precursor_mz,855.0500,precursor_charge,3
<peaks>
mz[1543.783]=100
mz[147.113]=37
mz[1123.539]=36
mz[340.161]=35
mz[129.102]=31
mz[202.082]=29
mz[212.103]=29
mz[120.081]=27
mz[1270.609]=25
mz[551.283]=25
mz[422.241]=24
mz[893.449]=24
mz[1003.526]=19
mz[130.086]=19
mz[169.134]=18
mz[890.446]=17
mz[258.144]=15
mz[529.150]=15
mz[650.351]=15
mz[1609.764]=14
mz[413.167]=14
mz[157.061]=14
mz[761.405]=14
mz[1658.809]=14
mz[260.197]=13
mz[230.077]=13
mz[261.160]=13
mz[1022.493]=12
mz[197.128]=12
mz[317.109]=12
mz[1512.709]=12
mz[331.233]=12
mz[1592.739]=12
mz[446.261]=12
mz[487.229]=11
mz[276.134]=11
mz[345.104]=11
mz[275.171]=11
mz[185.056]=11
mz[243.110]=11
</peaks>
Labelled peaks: {"129.102": "y1-H2O", "130.086": "y1-NH3", "147.113": "y1", "185.056": "b2-NH3", "202.082": "b2", "230.077": "ND internal", "258.144": "EK internal", "260.197": "y2", "317.109": "b3", "331.233": "y3", "345.104": "DND internal", "413.167": "PADE internal", "446.261": "y4", "529.150": "b5-NH3", "761.405": "y7", "890.446": "y8", "1003.526": "y9", "1543.783": "y14", "1658.809": "y15"}
Putative IDs: {"SNDNDMEVDPADEKLESLDDALK": "45%", "SNDNDMEVDPAEDKLESLDDALK": "40%"}
More than one peptide fits the precursor and some of the fragments.

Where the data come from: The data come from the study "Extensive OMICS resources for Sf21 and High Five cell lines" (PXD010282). The study covers Spodoptera frugiperda and Trichoplusia ni. Conditions of this sample: strain: Sf21; material: cells; extract: tryptic peptides, high pH reversed-phase prefractionated; method: MaxQuant Andromeda peak list, HCD FTMS. Digested with trypsin. Charge deconvolution was applied to those fragments whose charge was readable.